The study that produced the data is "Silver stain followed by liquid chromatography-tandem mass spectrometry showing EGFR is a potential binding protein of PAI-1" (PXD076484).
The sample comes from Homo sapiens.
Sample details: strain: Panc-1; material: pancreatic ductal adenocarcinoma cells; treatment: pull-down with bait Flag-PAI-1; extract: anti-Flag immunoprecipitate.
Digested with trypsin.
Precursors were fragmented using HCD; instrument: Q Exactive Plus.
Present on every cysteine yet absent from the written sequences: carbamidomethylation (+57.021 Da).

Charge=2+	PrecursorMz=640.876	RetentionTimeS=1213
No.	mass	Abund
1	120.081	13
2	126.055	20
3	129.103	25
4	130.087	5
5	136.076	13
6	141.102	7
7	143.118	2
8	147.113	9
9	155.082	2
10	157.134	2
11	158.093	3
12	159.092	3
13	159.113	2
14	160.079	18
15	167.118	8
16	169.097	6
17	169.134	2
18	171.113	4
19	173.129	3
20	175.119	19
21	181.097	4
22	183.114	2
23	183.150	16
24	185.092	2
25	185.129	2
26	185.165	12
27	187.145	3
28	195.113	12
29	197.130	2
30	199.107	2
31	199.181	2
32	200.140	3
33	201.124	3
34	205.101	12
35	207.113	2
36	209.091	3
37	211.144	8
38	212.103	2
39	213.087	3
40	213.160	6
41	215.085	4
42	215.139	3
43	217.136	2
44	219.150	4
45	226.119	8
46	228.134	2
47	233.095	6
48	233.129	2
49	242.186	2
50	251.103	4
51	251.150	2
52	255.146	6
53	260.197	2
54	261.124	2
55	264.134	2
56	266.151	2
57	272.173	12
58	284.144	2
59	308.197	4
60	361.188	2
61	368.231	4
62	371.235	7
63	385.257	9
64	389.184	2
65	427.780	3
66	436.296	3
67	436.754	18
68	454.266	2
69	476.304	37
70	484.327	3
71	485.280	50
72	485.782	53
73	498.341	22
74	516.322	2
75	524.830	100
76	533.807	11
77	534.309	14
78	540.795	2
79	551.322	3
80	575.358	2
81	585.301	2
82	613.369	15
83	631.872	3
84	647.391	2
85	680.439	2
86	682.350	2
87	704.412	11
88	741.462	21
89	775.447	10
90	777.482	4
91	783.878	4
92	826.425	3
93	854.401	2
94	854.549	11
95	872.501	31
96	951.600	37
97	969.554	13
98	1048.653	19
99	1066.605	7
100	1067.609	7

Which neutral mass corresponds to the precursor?
Taking the proton mass 1.00728 off the m/z and then multiplying by 2 gives 1279.737 Da.

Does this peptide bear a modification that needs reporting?
No modifications to list.

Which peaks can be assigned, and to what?
175.119	y1 +R
272.173	y2 +P
385.257	y3 +L
498.341	y4 +L
613.369	y5 +D
741.462	y6 +K
371.235	y6++
854.549	y7 +I
427.780	y7++
951.600	y8 +P
476.304	y8++
1048.653	y9 +P
524.830	y9++
575.358	y10++ +T
233.095	b2 +MT
158.093	y1-NH3
255.146	y2-NH3
368.231	y3-NH3
516.322	y9-NH3++
215.085	b2-H2O
205.101	a2
631.872	parent-H2O++
308.197	internal PPI
436.296	internal PPIK
454.266	internal PIKD
551.322	internal PPIKD
680.439	internal PIKDLL

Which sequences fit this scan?
MTPPIKDLLPR (very high)
Apparently also in the isolation window: VLPPPAGYVPIR, charge 2, m/z 639.88; its peaks: b2 213.160, y4 484.327, y5 647.391, y6 704.412, y7 775.447, y8 872.501, y9 969.554, y10 1066.605